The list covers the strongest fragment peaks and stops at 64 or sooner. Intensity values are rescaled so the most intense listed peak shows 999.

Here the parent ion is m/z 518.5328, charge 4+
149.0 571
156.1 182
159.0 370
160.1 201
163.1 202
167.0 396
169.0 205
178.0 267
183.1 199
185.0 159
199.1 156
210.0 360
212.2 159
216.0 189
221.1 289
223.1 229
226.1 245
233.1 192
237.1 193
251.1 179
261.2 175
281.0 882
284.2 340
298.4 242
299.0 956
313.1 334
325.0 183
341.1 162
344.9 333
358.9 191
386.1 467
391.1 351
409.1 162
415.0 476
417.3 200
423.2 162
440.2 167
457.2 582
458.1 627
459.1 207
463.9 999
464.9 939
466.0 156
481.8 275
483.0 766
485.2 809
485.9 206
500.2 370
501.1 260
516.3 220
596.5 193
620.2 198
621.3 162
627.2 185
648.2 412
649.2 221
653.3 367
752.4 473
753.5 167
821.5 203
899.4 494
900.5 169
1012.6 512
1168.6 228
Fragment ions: b3 386.1, y3 417.3, b4 485.2, y4 516.3, y11^2 or a5 620.2, b5 648.2, b5 iso1 649.2, y5 653.3, y6 752.4, y6 iso1 753.5, y7 899.4, y8 1012.6, y10 1168.6
Candidates:
1) DRNVYPSAGVLFVHVLER | 99%
Formula: C94H147N27O26
Theoretical neutral mass: 2070.1011 Da
Bonds covered: 10 of 17
Order not fixed by the main ion series: D1-N3, P6-A8, G9-V10, L16-R18

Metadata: The protease here was trypsin. Peptides were fragmented with HCD. Fragment m/z values are accurate only to about 0.5.